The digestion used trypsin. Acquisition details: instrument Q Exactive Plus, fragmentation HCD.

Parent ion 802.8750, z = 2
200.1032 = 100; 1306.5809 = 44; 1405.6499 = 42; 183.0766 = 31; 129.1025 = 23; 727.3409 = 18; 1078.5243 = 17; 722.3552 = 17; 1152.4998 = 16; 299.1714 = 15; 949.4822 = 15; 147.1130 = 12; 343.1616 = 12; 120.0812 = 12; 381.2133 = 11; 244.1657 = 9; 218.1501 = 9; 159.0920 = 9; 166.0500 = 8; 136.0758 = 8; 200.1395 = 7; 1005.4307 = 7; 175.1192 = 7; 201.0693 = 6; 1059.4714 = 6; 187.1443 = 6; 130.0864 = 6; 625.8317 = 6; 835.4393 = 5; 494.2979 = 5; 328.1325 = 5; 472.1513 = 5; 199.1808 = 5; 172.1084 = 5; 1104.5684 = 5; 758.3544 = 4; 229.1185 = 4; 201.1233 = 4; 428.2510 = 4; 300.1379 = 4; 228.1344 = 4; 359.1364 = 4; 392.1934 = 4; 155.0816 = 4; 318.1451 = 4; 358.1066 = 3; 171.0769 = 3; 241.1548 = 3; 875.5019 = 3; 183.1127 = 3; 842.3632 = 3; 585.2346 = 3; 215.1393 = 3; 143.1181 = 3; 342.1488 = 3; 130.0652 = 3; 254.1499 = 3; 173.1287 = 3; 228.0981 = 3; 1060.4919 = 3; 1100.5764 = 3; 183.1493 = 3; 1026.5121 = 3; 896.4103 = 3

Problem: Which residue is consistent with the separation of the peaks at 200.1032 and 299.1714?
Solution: The gap is 99.0682, which matches valine (V), residue mass 99.0684.

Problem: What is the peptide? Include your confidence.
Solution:
- AQVC[Nethylmaleimide]ENIC[Nethylmaleimide]LYAK, 99%

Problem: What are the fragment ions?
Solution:
129.10  y1-H2O
130.09  y1-NH3
136.08  Imm-Y
147.11  y1
172.11  a2
183.08  b2-NH3
200.10  b2
200.14  y2-H2O
201.12  y2-NH3
218.15  y2
228.13  int QV
299.17  b3
300.14  int VC[Nethylmaleimide]-CO
328.13  int VC[Nethylmaleimide]
342.15  int IC[Nethylmaleimide]
358.11  int C[Nethylmaleimide]E
381.21  y3
472.15  int C[Nethylmaleimide]EN
494.30  y4
585.23  int QVC[Nethylmaleimide]E
722.36  y5
758.35  y11-H2O++
835.44  y6
949.48  y7
1078.52  y8
1306.58  y9
1405.65  y10

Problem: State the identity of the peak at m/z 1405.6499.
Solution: Peak m/z 1405.6499 -> y10: the last 10 residues (VCENICLYAK), charge 1+.

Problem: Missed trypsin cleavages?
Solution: No.